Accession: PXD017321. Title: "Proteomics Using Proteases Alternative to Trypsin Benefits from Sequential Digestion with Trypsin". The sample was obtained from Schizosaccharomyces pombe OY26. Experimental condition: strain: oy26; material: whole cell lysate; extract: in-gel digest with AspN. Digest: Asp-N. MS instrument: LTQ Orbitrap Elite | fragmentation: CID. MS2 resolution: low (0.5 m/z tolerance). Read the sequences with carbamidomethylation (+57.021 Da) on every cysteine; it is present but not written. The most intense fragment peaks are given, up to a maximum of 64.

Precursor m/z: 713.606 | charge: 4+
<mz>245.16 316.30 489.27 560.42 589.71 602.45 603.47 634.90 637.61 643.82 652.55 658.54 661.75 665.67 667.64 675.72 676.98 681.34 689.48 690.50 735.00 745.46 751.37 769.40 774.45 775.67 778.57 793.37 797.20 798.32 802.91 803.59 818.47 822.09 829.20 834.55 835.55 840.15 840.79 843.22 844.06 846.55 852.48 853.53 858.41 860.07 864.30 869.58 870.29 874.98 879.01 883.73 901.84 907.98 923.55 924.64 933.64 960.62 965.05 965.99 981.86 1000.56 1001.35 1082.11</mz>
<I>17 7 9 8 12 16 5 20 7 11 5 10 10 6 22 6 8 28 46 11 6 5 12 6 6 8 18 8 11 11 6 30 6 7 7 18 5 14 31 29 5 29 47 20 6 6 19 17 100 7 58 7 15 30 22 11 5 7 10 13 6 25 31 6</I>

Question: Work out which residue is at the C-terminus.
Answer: Leucine or isoleucine, written L/I.

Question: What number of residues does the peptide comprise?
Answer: A total of 25 residues.

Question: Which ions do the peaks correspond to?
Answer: 489.27 -> y4; 602.45 -> y5 +L; 689.48 -> y6 +S; 852.48 -> y7 +Y; 923.55 -> y8 +A; 933.64 -> y16 2+; 846.55 -> y22 3+; 245.16 -> b2 +DE; 745.46 -> b7; 858.41 -> b8 +I; 775.67 -> b14 2+; 840.15 -> b15 2+ +E; 560.42 -> b15 3+; 883.73 -> b16 2+ +S; 965.05 -> b17 2+ +Y; 643.82 -> b17 3+; 1000.56 -> b18 2+ +A; 667.64 -> b18 3+; 1082.11 -> b19 2+ +Y; 840.79 -> b22 3+ +SLR; 603.47 -> y5 M+1; 690.50 -> y6 M+1; 853.53 -> y7 M+1; 924.64 -> y8 M+1

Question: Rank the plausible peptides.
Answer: DEAESGRIQAKNHLESYAYSLRNSL
Assignment confidence: 99%

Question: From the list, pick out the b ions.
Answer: b2, b7, b8, b14, b15, b16, b17, b18, b19 and b22.

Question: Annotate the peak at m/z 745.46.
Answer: That peak, m/z 745.46, is b7: the first 7 residues (DEAESGR), charge 1+.